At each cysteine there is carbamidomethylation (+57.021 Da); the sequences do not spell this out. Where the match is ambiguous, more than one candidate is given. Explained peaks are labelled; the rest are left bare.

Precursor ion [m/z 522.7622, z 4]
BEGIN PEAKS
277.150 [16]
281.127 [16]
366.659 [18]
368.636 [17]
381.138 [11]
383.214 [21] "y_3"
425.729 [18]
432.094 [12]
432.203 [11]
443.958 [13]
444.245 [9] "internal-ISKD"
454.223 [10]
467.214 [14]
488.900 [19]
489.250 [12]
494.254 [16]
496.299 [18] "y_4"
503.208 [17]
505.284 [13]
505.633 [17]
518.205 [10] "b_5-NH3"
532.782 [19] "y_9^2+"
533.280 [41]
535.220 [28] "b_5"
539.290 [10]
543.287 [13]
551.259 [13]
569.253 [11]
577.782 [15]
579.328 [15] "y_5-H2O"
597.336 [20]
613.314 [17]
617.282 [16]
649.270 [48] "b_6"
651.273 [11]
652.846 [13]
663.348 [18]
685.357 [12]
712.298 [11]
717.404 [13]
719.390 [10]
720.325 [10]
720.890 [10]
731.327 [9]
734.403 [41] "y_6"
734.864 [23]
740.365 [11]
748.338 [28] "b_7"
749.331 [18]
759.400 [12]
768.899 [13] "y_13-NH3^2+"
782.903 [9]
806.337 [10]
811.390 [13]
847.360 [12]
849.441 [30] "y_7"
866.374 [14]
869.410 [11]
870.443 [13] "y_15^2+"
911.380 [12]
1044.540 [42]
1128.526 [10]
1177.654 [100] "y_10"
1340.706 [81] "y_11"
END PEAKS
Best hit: HNPGENVYISKDHTLHAR [very high]
Monoisotopic mass: 2087.0297 Da
Error: -4.8 ppm
Backbone bonds with an ion: 10 of 17
Protein: Large ribosomal subunit protein bL27 (rpmA, A5FJP6)
Residues: 45-62
Precursor neutral mass: 2087.020 Da

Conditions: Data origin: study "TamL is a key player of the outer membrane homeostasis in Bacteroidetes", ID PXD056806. The sample is from Flavobacterium johnsoniae. Experimental condition: medium: CYE medium. The peptides come from proteins digested with trypsin. Spectra from timsTOF Pro.